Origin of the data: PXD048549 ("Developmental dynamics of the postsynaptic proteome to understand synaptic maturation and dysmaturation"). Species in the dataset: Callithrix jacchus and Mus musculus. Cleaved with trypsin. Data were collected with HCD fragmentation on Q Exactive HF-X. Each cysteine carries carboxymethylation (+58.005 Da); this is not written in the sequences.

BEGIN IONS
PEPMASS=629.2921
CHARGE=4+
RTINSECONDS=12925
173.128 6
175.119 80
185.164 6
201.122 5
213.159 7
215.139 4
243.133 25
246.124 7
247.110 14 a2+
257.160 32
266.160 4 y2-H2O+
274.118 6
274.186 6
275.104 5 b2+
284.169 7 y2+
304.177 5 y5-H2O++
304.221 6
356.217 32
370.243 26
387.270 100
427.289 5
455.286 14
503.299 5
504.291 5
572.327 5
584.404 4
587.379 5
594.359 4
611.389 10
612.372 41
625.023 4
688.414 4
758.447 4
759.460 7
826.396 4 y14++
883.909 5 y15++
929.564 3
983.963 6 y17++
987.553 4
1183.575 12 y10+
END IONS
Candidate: ICSWSLDMLSHPQDSMELVHK, highly likely
Formula: C108H168N28O35S3 | Calculated mass: 2513.1389 Da | Bonds covered: 6 of 20 | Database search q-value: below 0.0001 | Precursor neutral mass: 2513.139 Da | Order not fixed by the main ion series: I1-C2, S3-W4, S5-L6, M8-H11, P12-V19, H20-K21